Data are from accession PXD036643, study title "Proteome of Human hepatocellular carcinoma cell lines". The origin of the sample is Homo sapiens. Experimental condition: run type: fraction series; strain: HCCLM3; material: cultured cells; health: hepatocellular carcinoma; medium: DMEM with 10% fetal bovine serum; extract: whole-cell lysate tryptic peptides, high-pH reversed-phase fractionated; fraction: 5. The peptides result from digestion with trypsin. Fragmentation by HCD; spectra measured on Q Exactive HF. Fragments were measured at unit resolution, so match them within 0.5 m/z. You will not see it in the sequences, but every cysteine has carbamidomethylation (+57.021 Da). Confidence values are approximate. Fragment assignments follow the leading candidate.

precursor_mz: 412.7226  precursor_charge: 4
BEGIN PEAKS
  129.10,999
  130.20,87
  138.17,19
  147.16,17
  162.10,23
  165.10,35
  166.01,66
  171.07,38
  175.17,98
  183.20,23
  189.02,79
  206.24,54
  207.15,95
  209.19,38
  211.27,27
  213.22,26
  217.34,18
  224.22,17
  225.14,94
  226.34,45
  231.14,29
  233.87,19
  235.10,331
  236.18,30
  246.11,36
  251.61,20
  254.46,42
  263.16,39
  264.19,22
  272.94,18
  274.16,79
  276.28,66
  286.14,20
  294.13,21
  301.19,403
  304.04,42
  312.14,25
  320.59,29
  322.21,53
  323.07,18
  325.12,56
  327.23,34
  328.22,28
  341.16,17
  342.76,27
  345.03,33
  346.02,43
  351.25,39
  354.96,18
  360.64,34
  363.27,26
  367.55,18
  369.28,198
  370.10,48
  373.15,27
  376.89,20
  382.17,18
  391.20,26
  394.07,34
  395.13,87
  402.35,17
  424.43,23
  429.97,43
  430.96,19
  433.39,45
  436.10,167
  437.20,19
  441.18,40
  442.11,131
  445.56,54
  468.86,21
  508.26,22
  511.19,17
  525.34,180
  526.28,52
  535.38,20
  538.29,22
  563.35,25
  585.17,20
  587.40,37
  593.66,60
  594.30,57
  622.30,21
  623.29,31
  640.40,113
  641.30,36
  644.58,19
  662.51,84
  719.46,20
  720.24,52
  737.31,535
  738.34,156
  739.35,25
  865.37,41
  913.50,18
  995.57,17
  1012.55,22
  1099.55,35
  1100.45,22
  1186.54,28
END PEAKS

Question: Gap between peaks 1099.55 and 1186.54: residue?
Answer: The spacing comes out at 86.99. That corresponds to serine (S), residue mass 87.03.

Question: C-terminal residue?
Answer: Arginine (R).

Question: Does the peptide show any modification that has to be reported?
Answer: Modifications to report: none.

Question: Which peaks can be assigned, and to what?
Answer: y1+ +R (175.17) | y2+ +V (274.16) | y4+ +NH (525.34) | y5+ +D (640.40) | y6+ +P (737.31) | y6++ (369.28) | y7+ +K (865.37) | y7++ (433.39) | y8+ +F (1012.55) | y9+ +S (1099.55) | y10+ +S (1186.54) | y11++ +H (662.51) | y11+++ (442.11) | b3+ +VKP (325.12) | y5-H2O+ (622.30) | y11-H2O+++ (436.10) | y4+ isotope (526.28) | y5+ isotope (641.30) | y6+ isotope (738.34) | y9+ isotope (1100.45)

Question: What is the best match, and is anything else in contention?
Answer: VKPHSSFKPDNHVR (0.99)

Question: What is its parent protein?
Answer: Protein PRRC2C (PRRC2C, Q9Y520), residues 1299 to 1312.

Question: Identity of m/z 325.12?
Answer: The ion at m/z 325.12 is b3+, corresponding to the first 3 residues (VKP), charge 1+.